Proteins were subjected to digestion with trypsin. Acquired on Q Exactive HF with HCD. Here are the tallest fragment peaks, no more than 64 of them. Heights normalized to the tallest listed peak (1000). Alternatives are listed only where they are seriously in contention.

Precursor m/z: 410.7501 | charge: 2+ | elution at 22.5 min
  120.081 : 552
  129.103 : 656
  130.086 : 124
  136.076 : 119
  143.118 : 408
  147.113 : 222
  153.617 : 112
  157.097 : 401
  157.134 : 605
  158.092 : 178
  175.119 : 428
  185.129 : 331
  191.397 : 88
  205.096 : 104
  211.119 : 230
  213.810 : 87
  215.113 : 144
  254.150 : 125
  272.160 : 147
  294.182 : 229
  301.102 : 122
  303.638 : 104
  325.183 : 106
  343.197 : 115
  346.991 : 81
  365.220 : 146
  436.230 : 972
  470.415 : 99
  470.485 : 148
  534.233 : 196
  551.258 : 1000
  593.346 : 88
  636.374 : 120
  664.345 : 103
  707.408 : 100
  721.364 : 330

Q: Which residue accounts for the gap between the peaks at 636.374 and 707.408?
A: The match is alanine (A): gap 71.034, residue mass 71.037.

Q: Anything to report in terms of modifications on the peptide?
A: Modifications to report: none.

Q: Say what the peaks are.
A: 129.103 [y1-18] | 157.134 [a2] | 120.081 [immonium F] | 185.129 [b2] | 294.182 [y2] | 147.113 [y1] | 272.160 [int. ASL] | 365.220 [y3] | 254.150 [int. ASL-18] | 130.086 [y1-17] | 636.374 [y6] | 343.197 [b4] | 325.183 [b4-18] | 707.408 [y7]

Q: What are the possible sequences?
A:
1. IAASLAFK, probability 99%

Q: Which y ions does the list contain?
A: y1, y2, y3, y6 and y7.

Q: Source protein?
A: Elongation factor G (fusA, A0A081LN26, Aeromonas caviae), residues 591 to 598 (not unique: other genes encoding it, 1).

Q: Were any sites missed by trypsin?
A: Missed cleavages: none.